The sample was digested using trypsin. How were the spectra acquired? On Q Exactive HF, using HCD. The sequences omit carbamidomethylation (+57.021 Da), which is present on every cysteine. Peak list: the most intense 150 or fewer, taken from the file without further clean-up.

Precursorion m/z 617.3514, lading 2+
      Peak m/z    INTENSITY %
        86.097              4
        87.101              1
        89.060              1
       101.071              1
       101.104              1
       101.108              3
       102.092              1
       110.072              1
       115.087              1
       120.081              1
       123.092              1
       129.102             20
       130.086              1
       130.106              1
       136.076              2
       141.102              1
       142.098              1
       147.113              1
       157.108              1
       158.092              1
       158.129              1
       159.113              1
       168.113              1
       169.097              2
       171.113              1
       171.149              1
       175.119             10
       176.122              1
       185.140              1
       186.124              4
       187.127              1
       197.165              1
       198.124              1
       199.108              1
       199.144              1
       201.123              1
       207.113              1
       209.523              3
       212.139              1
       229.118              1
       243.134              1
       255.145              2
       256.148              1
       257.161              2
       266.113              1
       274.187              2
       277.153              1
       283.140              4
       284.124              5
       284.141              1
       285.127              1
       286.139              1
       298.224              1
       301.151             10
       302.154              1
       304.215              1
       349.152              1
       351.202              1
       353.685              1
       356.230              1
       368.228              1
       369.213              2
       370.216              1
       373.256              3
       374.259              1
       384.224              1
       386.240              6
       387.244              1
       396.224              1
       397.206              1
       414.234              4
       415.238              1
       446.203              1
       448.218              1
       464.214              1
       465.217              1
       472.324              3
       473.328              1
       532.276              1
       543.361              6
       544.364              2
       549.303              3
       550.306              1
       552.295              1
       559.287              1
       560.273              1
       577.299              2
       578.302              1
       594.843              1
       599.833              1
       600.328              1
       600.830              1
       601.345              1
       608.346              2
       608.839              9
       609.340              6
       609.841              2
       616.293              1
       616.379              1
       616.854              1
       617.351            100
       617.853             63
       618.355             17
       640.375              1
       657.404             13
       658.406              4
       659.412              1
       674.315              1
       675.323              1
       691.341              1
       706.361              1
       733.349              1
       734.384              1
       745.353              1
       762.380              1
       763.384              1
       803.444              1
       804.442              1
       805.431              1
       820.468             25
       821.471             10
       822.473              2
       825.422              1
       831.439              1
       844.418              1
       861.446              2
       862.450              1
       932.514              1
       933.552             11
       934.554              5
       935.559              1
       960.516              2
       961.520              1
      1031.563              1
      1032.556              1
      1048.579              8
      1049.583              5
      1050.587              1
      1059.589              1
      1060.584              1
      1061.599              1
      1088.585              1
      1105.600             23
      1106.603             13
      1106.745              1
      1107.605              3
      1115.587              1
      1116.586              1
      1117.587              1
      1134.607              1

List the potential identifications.
KGDIYNAVVVR
Assignment confidence: 99%

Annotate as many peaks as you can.
y1 = 175.119; y2 = 274.187; y3 = 373.256; y4 = 472.324; y5 = 543.361; y6 = 657.404; y7 = 820.468; y8 = 933.552; y9 = 1048.579; y10 = 1105.600; b2 = 186.124; b3 = 301.151; b4 = 414.234; b5 = 577.299; b6 = 691.341; b7 = 762.380; b8 = 861.446; b9 = 960.516; b10 = 1059.589; y1-18 = 157.108; y1-17 = 158.092; y2-17 = 257.161; y3-17 = 356.230; y6-17 = 640.375; y7-17 = 803.444; b2-18 = 168.113; b2-17 = 169.097; b3-18 = 283.140; b3-17 = 284.124; b4-18 = 396.224; b4-17 = 397.206; b5-18 = 559.287; b5-17 = 560.273; b6-17 = 674.315; b7-17 = 745.353; b8-17 = 844.418; a1 = 101.108; a2 = 158.129; a4 = 386.240; a5 = 549.303; a7 = 734.384; a9 = 932.514; prec-18^2+ = 608.346; prec-17^2+ = 608.839; prec^2+ = 617.351; internal AV = 171.113; internal VV-28 = 171.149; internal VV = 199.144; internal DI-28 = 201.123; internal DI = 229.118; internal IY = 277.153; internal GDI = 286.139; internal YNA = 349.152; internal NAVV = 384.224; internal YNAV = 448.218; imm(L/I) = 86.097; imm(Y) = 136.076; imm(L/I) isotope = 87.101; y1 isotope = 176.122; b2 isotope = 187.127; b3-18 isotope = 284.141; b3-17 isotope = 285.127; b3 isotope = 302.154; y3 isotope = 374.259; a4 isotope = 387.244; b4 isotope = 415.238; y4 isotope = 473.328; y5 isotope = 544.364; a5 isotope = 550.306; b5 isotope = 578.302; prec-17^2+ isotope = 609.340; prec-17^2+ 2nd isotope = 609.841; prec^2+ isotope = 617.853; prec^2+ 2nd isotope = 618.355; y6 isotope = 658.406; y6 2nd isotope = 659.412; b6-17 isotope = 675.323; b7 isotope = 763.384; y7-17 isotope = 804.442; y7 isotope = 821.471; y7 2nd isotope = 822.473; b8 isotope = 862.450; y8 isotope = 934.554; y8 2nd isotope = 935.559; b9 isotope = 961.520; y9 isotope = 1049.583; y9 2nd isotope = 1050.587; b10 isotope = 1060.584; y10 isotope = 1106.603; y10 2nd isotope = 1107.605

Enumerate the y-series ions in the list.
y1, y2, y3, y4, y5, y6, y7, y8, y9 and y10.

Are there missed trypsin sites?
Missed after K1; count 1.

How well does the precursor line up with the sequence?
The error is +0.4 ppm relative to the theoretical m/z of 617.3511.

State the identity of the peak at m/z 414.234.
m/z 414.234, ion b4, the first 4 residues (KGDI), charge 1+.